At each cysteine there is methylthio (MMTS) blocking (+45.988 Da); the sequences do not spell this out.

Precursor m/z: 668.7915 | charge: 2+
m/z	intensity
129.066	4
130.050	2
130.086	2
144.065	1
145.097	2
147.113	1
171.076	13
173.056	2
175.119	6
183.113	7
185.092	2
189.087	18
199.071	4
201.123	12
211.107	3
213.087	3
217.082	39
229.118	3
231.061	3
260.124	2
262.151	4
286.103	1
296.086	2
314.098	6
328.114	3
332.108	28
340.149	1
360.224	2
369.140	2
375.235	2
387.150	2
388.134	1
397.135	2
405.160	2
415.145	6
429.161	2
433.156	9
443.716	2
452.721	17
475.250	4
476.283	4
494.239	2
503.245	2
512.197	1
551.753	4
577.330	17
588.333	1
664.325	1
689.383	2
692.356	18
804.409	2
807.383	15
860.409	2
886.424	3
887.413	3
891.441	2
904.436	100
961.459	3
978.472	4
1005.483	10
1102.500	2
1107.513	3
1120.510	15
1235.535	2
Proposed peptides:
#1 TDDTPDDTTLSR, probability 0.90
Formula: C52H85N15O26
Mass error: -7.9 ppm
Bond coverage: 11 of 11
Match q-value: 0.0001
Source protein: Uncharacterized protein (AXG93_2381s1380, A0A176VQ56)
Species: Marchantia polymorpha
Observed mass: 1335.568 Da
Annotation: 175.119 (y1), 183.113 (int LS-H2O), 185.092 (int PD-CO), 189.087 (a2), 199.071 (b2-H2O), 201.123 (int LS), 213.087 (int PD), 217.082 (b2), 231.061 (int DD), 262.151 (y2), 314.098 (b3-H2O), 328.114 (int PDD), 332.108 (b3), 375.235 (y3), 405.160 (a4), 415.145 (b4-H2O), 429.161 (int DDTP), 433.156 (b4), 443.716 (y8-H2O²⁺), 452.721 (y8²⁺), 476.283 (y4), 494.239 (y9-H2O²⁺), 503.245 (y9²⁺), 512.197 (b5-H2O), 551.753 (y10-H2O²⁺), 577.330 (y5), 692.356 (y6), 807.383 (y7), 886.424 (y8-H2O), 887.413 (y8-NH3), 904.436 (y8), 1005.483 (y9), 1102.500 (y10-H2O), 1120.510 (y10), 1235.535 (y11)

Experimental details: Sample organism: Marchantia polymorpha. The sample was digested using trypsin. Instrument and fragmentation method: Orbitrap Exploris 480, HCD.